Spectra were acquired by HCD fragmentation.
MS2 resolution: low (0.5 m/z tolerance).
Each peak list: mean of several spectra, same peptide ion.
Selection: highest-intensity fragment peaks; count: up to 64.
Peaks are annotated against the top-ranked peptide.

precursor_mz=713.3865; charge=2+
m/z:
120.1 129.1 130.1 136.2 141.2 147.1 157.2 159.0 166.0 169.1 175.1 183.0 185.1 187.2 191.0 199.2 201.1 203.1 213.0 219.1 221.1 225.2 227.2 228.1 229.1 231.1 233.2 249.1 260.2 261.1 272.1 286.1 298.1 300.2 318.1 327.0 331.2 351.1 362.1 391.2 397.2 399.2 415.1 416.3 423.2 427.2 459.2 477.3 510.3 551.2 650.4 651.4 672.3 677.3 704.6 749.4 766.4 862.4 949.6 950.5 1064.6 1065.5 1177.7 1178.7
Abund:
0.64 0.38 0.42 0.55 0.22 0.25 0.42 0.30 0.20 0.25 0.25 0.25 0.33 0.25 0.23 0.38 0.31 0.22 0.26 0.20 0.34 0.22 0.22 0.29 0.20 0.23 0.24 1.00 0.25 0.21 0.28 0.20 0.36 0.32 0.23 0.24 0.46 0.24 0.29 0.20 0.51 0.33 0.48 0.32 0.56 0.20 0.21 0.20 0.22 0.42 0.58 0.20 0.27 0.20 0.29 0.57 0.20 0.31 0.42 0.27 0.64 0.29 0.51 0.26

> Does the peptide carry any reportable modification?
Yes. What should be reported: oxidation on M1.

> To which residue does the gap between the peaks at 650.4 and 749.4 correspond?
Between the peaks lies a gap of 99.0, matching valine (V), for which the residue mass is 99.1.

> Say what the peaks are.
147.1: y1 | 260.2: y2 | 423.2: y3 | 551.2: y4 | 650.4: y5 | 749.4: y6 | 862.4: y7 | 949.6: y8 | 1064.6: y9 | 1177.7: y10 | 249.1: b2 | 362.1: b3 | 677.3: b6 | 129.1: y1-H2O | 231.1: b2-H2O | 459.2: b4-H2O | 120.1: a1 | 221.1: a2 | 704.6: precursor-H2O++ | 136.2: imm. Y | 651.4: y5 13C | 950.5: y8 13C | 1065.5: y9 13C | 1178.7: y10 13C

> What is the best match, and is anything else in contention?
M[+15.9949]TLDSLVVQYLK, 99%

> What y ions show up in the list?
y1, y2, y3, y4, y5, y6, y7, y8, y9 and y10.

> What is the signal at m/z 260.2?
Ion y2 is the peak at m/z 260.2: the last 2 residues (LK), charge 1+.

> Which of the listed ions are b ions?
b2, b3 and b6.